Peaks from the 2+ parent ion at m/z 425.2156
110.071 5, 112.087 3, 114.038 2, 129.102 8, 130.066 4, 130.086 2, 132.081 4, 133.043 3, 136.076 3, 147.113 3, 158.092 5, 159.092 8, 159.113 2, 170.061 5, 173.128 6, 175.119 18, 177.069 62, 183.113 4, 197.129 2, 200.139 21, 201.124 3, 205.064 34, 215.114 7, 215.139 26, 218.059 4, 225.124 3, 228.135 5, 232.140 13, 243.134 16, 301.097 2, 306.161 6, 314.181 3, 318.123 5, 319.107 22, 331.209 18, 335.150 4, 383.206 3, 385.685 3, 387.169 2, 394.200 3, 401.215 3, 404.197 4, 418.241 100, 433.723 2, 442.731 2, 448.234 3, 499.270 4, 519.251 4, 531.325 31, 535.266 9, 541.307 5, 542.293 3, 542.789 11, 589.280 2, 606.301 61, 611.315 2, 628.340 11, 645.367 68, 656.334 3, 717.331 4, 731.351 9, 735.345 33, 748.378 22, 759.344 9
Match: TCNISVGR
Certainty: high
Formula: C33H60N12O12S | Error: -0.9 ppm | Intensity explained: 63% | Bonds covered: 7 of 7 | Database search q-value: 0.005
Peaks accounted for: 112.087 = imm R-17 | 158.092 = y1-17 | 173.128 = int IS-28 | 175.119 = y1 | 177.069 = a2 | 183.113 = int IS-18 | 200.139 = int NI-28 | 201.124 = int IS | 205.064 = b2 | 215.114 = y2-17 | 218.059 = int CN | 228.135 = int NI | 232.140 = y2 | 301.097 = b3-18 | 314.181 = y3-17 | 319.107 = b3 | 331.209 = y3 | 401.215 = y4-17 | 418.241 = y4 | 531.325 = y5 | 628.340 = y6-17 | 645.367 = y6 | 731.351 = y7-17 | 748.378 = y7

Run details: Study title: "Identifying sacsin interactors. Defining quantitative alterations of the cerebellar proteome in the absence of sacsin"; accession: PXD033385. The study covers Homo sapiens and Mus musculus. Proteolytic enzyme: trypsin. Fragmentation: HCD.